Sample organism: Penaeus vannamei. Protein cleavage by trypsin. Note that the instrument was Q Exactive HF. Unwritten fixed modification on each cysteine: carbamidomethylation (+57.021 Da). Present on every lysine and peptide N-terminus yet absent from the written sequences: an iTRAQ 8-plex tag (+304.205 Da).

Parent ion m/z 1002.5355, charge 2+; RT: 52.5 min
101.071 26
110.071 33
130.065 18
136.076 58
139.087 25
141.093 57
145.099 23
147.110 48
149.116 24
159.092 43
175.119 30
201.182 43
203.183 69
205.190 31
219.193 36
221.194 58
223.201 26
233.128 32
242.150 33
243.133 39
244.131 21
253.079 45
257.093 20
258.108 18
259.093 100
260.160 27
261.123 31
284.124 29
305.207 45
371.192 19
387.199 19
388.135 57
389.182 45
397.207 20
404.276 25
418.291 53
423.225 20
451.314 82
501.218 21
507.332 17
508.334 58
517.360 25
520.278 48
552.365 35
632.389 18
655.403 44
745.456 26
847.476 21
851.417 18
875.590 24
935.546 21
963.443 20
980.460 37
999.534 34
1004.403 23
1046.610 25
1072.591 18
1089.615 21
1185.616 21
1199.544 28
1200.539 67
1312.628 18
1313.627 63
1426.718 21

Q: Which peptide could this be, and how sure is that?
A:
1. IGSQEWSEQFGK | very strong, 99%

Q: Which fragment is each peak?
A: y1 (451.314), y2 (508.334), b1 (418.291), y3 (655.403), imm W (159.092), y6 (999.534), imm Q (101.071), y7 (1185.616)

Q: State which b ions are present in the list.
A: b1.